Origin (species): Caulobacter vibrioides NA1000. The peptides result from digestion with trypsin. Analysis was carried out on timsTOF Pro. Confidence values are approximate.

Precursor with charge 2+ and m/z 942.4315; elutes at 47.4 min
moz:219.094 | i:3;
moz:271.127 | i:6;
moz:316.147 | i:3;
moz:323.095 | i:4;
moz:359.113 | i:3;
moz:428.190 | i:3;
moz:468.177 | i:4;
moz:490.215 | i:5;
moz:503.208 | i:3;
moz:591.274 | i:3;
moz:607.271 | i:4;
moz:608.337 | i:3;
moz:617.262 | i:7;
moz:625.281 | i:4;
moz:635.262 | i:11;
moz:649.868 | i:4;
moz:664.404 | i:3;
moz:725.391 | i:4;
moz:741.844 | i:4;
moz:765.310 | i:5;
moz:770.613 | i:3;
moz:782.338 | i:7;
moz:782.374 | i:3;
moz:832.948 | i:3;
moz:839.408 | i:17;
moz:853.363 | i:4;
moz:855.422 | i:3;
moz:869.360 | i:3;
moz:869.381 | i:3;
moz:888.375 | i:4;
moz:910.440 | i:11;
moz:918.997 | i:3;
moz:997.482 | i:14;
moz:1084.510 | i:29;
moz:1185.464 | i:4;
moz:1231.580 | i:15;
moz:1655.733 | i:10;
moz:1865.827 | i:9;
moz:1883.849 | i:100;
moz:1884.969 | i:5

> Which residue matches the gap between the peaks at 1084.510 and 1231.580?
The peaks are 147.070 apart, matching phenylalanine (F) with residue mass 147.068.

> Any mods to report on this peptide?
The answer is no.

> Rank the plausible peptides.
LDSSSYFSSADSFAMIR
Estimated probability: 0.99

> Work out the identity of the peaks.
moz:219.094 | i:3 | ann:?;
moz:271.127 | i:6 | ann:?;
moz:316.147 | i:3 | ann:b3;
moz:323.095 | i:4 | ann:?;
moz:359.113 | i:3 | ann:?;
moz:428.190 | i:3 | ann:?;
moz:468.177 | i:4 | ann:?;
moz:490.215 | i:5 | ann:b5;
moz:503.208 | i:3 | ann:?;
moz:591.274 | i:3 | ann:?;
moz:607.271 | i:4 | ann:?;
moz:608.337 | i:3 | ann:?;
moz:617.262 | i:7 | ann:?;
moz:625.281 | i:4 | ann:?;
moz:635.262 | i:11 | ann:b6-H2O;
moz:649.868 | i:4 | ann:?;
moz:664.404 | i:3 | ann:?;
moz:725.391 | i:4 | ann:?;
moz:741.844 | i:4 | ann:?;
moz:765.310 | i:5 | ann:?;
moz:770.613 | i:3 | ann:?;
moz:782.338 | i:7 | ann:b7-H2O;
moz:782.374 | i:3 | ann:?;
moz:832.948 | i:3 | ann:?;
moz:839.408 | i:17 | ann:y7;
moz:853.363 | i:4 | ann:?;
moz:855.422 | i:3 | ann:?;
moz:869.360 | i:3 | ann:b8-H2O;
moz:869.381 | i:3 | ann:?;
moz:888.375 | i:4 | ann:?;
moz:910.440 | i:11 | ann:y8;
moz:918.997 | i:3 | ann:?;
moz:997.482 | i:14 | ann:y9;
moz:1084.510 | i:29 | ann:y10;
moz:1185.464 | i:4 | ann:?;
moz:1231.580 | i:15 | ann:y11;
moz:1655.733 | i:10 | ann:y15;
moz:1865.827 | i:9 | ann:?;
moz:1883.849 | i:100 | ann:p;
moz:1884.969 | i:5 | ann:?

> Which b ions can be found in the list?
b3 and b5.

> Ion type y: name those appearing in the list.
y7, y8, y9, y10, y11 and y15.

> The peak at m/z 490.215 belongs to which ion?
You are looking at b5 at m/z 490.215, which corresponds to the first 5 residues (LDSSS), charge 1+.